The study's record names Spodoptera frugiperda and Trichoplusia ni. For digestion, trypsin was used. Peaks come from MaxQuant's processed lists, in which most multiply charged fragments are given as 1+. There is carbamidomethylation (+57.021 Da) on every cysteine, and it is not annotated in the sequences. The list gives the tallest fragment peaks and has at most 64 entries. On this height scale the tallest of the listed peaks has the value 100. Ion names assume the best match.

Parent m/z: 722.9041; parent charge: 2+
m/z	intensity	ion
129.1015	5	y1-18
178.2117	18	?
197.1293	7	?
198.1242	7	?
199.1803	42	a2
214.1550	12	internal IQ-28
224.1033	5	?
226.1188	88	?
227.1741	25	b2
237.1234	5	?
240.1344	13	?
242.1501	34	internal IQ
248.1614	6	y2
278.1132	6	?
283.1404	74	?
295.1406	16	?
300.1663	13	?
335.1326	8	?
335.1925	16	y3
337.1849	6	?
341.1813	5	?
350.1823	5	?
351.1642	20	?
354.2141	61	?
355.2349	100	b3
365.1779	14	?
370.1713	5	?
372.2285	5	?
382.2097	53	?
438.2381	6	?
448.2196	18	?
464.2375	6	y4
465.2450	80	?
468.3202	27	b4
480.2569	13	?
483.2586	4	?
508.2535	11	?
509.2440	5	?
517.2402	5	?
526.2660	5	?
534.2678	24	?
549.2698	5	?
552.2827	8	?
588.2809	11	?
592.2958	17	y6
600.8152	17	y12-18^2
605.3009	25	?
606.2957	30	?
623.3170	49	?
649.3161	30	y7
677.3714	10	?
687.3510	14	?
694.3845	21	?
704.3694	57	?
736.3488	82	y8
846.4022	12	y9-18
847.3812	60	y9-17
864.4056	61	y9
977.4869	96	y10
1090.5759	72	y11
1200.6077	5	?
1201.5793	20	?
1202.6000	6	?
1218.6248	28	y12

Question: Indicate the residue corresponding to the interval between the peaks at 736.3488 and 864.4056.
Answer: The gap comes to 128.0568. The residue that fits is glutamine (Q), residue mass 128.0586.

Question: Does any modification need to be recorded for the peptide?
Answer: No.

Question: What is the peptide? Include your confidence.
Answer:
* IIQLLQSGGAESTK: 0.99

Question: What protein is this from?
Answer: PAX-interacting protein 1 (LOC113493606, A0A7E5VGV8, Trichoplusia ni), residues 33 to 46.

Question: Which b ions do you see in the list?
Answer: b2, b3 and b4.

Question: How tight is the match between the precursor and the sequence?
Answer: From the calculated m/z, 722.9039, an error of +0.2 ppm follows.

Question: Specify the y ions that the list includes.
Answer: y2, y3, y4, y6, y7, y8, y9, y10, y11 and y12.